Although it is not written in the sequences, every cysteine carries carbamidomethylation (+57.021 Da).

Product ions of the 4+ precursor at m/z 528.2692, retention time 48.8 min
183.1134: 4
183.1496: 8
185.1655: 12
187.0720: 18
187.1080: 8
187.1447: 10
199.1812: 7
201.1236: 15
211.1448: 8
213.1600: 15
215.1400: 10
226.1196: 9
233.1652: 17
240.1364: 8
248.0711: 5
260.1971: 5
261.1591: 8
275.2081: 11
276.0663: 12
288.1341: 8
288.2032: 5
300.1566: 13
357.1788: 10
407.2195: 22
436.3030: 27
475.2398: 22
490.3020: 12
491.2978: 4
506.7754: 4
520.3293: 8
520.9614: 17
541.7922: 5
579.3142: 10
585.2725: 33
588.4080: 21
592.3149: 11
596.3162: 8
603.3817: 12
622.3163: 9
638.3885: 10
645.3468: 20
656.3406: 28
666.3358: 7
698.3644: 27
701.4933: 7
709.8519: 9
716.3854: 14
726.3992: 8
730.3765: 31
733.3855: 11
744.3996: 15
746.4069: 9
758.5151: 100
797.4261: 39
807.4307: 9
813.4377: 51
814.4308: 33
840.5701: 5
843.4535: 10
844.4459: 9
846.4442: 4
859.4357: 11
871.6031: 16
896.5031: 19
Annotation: y3 +YHR at 475.24 | y5 +GI at 645.35 | y6 +A at 716.39 | y7 +P at 813.44 | y7++ at 407.22 | y17+++ at 666.34 | b2 +IF at 261.16 | a2 at 233.17
Best match: IFM[Oxidation]EKGDM[Oxidation]VTLPAGIYHR 90%
PTMs: oxidation on M3 and oxidation on M8
Chemical formula: C94H148N24O27S2
Monoisotopic mass: 2109.0387 Da
Mass error: +4.2 ppm
Share of listed intensity explained: 17%
Bonds covered: 6 of 17
Measured neutral mass: 2109.048 Da
Order not fixed by the main ion series: M3-L11, G14-I15, Y16-R18

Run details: Species of origin: Homo sapiens. Conditions of this sample: health: colorectal cancer. The peptides result from digestion with trypsin. Measured on Q Exactive (HCD).